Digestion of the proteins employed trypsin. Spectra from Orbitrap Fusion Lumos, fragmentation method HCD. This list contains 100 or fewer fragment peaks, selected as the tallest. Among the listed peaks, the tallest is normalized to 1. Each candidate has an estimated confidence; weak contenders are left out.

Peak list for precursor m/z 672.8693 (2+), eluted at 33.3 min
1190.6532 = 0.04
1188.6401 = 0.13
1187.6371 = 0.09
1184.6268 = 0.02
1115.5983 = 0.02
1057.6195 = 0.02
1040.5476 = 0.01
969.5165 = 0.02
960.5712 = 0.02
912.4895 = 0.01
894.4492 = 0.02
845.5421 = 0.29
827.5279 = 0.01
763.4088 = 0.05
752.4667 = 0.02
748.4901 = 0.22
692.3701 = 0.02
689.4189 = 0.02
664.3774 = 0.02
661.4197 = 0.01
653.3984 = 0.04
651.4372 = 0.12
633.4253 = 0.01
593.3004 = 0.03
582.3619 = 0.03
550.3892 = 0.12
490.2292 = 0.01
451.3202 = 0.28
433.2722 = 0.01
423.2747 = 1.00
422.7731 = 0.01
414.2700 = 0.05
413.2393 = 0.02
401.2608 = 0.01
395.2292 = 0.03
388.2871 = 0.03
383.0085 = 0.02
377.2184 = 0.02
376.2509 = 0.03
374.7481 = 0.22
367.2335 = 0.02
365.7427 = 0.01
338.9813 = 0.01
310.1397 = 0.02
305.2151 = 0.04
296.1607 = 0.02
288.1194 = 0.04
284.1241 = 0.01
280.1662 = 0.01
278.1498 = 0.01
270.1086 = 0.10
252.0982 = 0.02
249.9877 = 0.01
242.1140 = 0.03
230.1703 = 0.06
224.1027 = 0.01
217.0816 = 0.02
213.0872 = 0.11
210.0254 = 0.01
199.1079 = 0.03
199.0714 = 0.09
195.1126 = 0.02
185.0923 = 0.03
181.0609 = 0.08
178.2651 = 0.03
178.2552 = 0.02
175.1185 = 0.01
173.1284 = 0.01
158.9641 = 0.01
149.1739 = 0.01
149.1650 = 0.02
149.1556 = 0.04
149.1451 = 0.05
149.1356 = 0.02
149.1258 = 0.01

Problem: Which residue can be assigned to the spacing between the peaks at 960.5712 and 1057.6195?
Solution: The difference is 97.0483, which corresponds to proline (P), residue mass 97.0528.

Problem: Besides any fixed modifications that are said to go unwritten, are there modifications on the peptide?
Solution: Yes. What should be reported: acetylation on the N-terminus and a TMTpro tag on K10.

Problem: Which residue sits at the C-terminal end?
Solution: K, lysine.

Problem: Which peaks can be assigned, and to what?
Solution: y1 (451.3202) | y2 (550.3892) | y3 (651.4372) | y4 (748.4901) | y5 (845.5421) | y5++ (423.2747) | y6 (960.5712) | y7 (1057.6195) | b2 (217.0816) | b3 (288.1194) | y3-H2O (633.4253) | y5-H2O (827.5279) | y5-H2O++ (414.2700) | b2-H2O (199.0714) | b3-H2O (270.1086) | int. PD-CO (185.0923) | int. PP (195.1126) | int. PT (199.1079) | int. PD (213.0872) | int. PPT-H2O (278.1498) | int. APD (284.1241) | int. PPT (296.1607) | int. PDP (310.1397) | int. PPTV (395.2292) | cleaved tag (305.2151)

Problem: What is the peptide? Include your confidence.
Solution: (+42.01)-SSAPDPPTVK(+304.21), probability 0.99
Another precursor seems to contribute: (+304.21)-AGC(+57.02)VAMK(+304.21), 2+, precursor 672.89. Ions: b2 (433.2722) | y2 (582.3619) | b3 (593.3004) | y3 (653.3984) | b4 (692.3701) | y4 (752.4667) | b5 (763.4088) | b6 (894.4492) | y6 (969.5165)